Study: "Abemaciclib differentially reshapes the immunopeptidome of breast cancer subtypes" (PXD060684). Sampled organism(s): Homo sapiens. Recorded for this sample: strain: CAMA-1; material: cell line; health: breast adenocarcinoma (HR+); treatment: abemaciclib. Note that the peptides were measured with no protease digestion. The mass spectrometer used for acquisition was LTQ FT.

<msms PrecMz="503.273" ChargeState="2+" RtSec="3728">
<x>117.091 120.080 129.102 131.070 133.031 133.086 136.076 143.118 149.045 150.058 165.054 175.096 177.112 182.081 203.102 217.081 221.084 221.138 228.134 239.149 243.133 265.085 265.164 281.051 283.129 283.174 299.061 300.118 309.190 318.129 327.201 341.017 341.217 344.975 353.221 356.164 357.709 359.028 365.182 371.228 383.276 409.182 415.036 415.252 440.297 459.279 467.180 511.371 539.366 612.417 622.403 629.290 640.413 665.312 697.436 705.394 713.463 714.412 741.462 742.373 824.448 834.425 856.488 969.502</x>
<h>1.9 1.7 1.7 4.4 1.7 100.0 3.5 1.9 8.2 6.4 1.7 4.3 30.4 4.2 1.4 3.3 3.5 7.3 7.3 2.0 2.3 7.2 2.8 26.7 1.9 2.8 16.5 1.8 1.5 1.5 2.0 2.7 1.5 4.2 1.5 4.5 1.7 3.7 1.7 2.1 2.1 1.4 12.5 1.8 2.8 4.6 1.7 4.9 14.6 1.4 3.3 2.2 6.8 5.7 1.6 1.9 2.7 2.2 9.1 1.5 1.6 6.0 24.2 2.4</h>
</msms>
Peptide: RLIGVTTDM
Confidence: almost certain
Also possible: nothing close
Calculated mass: 1004.5325 Da
Intensity explained: 21%
Cleavages seen: 6 of 8
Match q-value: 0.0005
Source protein: Endosome/lysosome-associated apoptosis and autophagy regulator 1 (ELAPOR1, Q6UXG2)
Measured neutral mass: 1004.531 Da
Order not shown by the fragments: R1-I3
Explained peaks:
150.058  y1
265.085  y2
383.276  b3
440.297  b4
467.180  y4
511.371  a5
539.366  b5
612.417  a6
622.403  b6-H2O
640.413  b6
713.463  a7
741.462  b7
856.488  b8